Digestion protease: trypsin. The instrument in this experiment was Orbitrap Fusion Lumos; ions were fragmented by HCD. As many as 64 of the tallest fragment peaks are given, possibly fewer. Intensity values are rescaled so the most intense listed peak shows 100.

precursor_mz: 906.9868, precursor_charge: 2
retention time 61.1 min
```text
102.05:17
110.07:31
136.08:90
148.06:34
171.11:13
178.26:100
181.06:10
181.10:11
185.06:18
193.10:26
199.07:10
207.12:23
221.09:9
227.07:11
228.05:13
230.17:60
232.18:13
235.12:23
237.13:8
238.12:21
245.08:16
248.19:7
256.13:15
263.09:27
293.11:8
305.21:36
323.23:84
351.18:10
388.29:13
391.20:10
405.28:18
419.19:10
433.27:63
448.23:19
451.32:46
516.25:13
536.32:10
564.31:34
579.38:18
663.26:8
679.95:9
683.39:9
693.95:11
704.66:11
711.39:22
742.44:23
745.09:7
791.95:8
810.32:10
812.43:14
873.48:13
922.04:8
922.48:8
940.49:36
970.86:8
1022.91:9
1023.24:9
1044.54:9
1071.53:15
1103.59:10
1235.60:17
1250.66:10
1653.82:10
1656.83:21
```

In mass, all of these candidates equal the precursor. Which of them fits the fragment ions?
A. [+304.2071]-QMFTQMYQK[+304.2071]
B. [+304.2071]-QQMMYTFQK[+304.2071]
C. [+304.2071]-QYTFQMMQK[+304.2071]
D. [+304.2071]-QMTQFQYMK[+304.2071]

Choice A, [+304.2071]-QMFTQMYQK[+304.2071]. b and y ions matched in the spectrum: 10 for A, 3 for B, 3 for C and 5 for D.

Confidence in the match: 99%
Matched peaks:
ion	m/z
immonium Y	136.08
whole tag	305.21
a1	405.28
b1	433.27
y1	451.32
a2	536.32
b2	564.31
y2	579.38
a3	683.39
b3	711.39
y3	742.44
b4	812.43
y4	873.48
b5-H2O	922.48
b5	940.49
b6	1071.53